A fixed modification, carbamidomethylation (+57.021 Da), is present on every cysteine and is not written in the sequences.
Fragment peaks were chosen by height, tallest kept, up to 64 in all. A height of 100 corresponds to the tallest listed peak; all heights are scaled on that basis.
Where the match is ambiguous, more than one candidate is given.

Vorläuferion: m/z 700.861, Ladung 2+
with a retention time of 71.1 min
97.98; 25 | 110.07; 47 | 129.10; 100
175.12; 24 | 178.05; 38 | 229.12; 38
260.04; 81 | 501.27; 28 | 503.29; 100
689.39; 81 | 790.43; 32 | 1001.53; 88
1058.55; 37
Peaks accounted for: 175.12 is y1 +R; 503.29 is y4 +TLN; 689.39 is y6 +SV; 790.43 is y7 +T; 1001.53 is y9 +PN; 501.27 is y9²⁺; 1058.55 is y10 +G; 229.12 is b2 +LD
Hits:
- LDNGPNTSVTLNR (very strong)
Elemental formula: C57H97N19O22 | Theoretical neutral mass: 1399.7056 Da | Cleavages seen: 7 of 12 | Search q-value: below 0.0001 | Source protein: Probable pyruvate dehydrogenase E1 component subunit alpha, mitochondrial (pdha-1, P52899) | Residues: 40-52 | Organism: Caenorhabditis elegans

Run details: The specimen is from Caenorhabditis elegans. Sample details: material: whole animals, neuronal proteins labelled by TurboID; genotype: pan-neuronal pkc-1(A160E) gain of function; pan-neuronal TurboID; time: young adult; extract: streptavidin-enriched proteins, total peptides. For digestion, trypsin was used. Acquired on Q Exactive HF with HCD.